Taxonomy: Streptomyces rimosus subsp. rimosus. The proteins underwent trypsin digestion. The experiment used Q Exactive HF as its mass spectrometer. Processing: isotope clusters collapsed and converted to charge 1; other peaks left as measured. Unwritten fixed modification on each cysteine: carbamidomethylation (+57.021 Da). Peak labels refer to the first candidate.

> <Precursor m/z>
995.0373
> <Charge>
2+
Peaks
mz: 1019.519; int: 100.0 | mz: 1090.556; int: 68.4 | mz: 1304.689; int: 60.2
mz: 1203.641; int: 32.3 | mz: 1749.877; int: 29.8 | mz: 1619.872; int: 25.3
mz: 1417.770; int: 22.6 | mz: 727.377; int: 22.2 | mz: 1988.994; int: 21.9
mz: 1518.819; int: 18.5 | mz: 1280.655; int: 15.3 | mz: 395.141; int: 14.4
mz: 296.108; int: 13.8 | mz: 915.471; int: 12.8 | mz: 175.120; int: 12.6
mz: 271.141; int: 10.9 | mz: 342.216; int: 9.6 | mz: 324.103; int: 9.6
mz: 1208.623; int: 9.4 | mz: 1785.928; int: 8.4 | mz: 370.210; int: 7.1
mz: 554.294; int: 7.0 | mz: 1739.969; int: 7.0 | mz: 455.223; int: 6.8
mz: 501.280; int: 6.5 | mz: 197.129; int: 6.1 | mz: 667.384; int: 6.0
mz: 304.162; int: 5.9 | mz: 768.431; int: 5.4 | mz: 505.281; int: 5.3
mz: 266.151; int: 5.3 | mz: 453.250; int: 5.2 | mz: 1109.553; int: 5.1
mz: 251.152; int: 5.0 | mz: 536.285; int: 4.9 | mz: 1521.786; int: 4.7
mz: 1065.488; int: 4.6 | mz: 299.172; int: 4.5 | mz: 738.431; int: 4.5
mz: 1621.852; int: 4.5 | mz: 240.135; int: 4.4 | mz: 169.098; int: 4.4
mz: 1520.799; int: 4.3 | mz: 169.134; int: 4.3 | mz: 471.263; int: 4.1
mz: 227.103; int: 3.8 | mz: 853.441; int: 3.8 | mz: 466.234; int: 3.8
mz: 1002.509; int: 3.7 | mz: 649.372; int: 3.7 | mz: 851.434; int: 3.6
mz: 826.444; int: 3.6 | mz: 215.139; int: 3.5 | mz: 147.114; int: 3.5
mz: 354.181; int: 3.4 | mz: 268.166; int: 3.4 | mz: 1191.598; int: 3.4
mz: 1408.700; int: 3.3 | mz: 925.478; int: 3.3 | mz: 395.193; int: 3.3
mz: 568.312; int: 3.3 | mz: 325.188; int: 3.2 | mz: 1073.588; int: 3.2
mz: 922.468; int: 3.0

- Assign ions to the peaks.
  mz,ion
1019.52,y9
1090.56,y10
1304.69,y12
1203.64,y11
1619.87,y15
1417.77,y13
1518.82,y14
175.12,y1
271.14,b4
342.22,a5
370.21,b5
554.29,b7-H2O
197.13,TL-H2O internal
667.38,b8-H2O
304.16,y2
768.43,b9-H2O
453.25,b6-H2O
299.17,AAGV internal
240.14,APA internal
169.10,AP internal
471.26,b6
851.43,y7
215.14,TL internal
922.47,y8

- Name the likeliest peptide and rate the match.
  1) AAAGVTTLTLAPAGFTLEER	0.99

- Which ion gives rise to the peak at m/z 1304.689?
  m/z 1304.689 is assigned as y12, that is, the last 12 residues (TLAPAGFTLEER), charge 1+.

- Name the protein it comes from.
  F420-dependent glucose-6-phosphate dehydrogenase (fgd5, A0ABY3ZB64), residues 315 to 334.

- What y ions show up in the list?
  y1, y2, y7, y8, y9, y10, y11, y12, y13, y14 and y15.

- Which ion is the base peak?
  The ion at m/z 1019.519 is y9, corresponding to the last 9 residues (PAGFTLEER), charge 1+.